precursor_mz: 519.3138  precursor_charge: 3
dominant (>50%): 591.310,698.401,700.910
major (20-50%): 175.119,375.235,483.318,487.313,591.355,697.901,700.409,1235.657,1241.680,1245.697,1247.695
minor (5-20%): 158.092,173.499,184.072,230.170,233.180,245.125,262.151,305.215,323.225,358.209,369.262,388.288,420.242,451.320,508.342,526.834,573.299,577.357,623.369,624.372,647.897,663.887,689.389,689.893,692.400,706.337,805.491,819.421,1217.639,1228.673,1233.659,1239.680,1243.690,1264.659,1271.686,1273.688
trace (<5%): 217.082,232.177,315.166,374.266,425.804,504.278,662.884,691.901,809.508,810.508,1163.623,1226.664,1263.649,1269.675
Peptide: [TMTpro]-K[TMTpro]LDSELSR (very strong, 99%)
Mods: a TMTpro tag on the N-terminus and a TMTpro tag on K1 | Formula: C55[13C]14H120N14[15N]4O21 | Calculated mass: 1554.9227 Da | Mass error: -2.0 ppm | Bond coverage: 7 of 7 | Measured neutral mass: 1554.920 Da | Order not fixed by the main ion series: none
Peak labels: 175.119 = y1+ +R | 262.151 = y2+ +S | 375.235 = y3+ +L | 504.278 = y4+ +E | 591.310 = y5+ +S | 706.337 = y6+ +D | 819.421 = y7+ +L | 369.262 = b1++ +[TMTpro]-K[TMTpro] | 425.804 = b2++ +L | 483.318 = b3++ +D | 526.834 = b4++ +S | 591.355 = b5++ +E | 647.897 = b6++ +L | 158.092 = y1-NH3+ | 245.125 = y2-NH3+ | 358.209 = y3-NH3+ | 573.299 = y5-H2O+ | 305.215 = cleaved tag

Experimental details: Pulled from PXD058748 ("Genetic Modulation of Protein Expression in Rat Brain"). Sampled organism(s): Rattus norvegicus. Experimental condition: material: whole brain. The digestion used trypsin. Tandem mass spectra were obtained on Orbitrap Fusion by means of HCD fragmentation.